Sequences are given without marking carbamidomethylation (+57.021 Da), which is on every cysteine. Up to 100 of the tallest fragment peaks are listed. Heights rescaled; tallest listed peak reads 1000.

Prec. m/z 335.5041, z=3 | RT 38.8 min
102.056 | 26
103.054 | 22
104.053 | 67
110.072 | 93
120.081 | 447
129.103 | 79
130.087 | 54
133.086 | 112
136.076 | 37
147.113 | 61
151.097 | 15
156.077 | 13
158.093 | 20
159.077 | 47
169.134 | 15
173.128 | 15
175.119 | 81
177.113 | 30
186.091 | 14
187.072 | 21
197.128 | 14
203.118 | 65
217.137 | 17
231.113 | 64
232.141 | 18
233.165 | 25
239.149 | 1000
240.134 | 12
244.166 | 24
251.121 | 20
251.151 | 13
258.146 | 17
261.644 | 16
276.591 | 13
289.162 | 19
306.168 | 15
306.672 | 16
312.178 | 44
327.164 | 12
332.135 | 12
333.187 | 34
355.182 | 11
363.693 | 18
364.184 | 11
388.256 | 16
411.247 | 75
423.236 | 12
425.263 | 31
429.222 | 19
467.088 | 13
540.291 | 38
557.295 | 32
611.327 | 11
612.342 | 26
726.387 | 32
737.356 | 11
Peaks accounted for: y1 +K at 147.113, y3 +LQ at 388.256, y5 +SH at 612.342, y5++ at 306.672, y6 +N at 726.387, y6++ at 363.693, y7++ +M at 429.222, y1-H2O at 129.103, y1-NH3 at 130.087, y2-NH3 at 258.146, y6-NH3++ at 355.182, a2 at 251.121, imm(M) at 104.053, imm(H) at 110.072, imm(F) at 120.081
Matches:
* FMNSHLQK | 0.70
* something unlisted | 0.30

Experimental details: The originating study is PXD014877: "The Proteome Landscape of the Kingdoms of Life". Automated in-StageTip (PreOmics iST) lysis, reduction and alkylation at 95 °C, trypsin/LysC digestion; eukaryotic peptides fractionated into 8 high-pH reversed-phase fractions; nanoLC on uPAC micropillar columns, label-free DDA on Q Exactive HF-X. The sample: organism: Gallus gallus; fraction: high-pH fraction 7. The proteins had been digested by trypsin. The fragments were produced by HCD.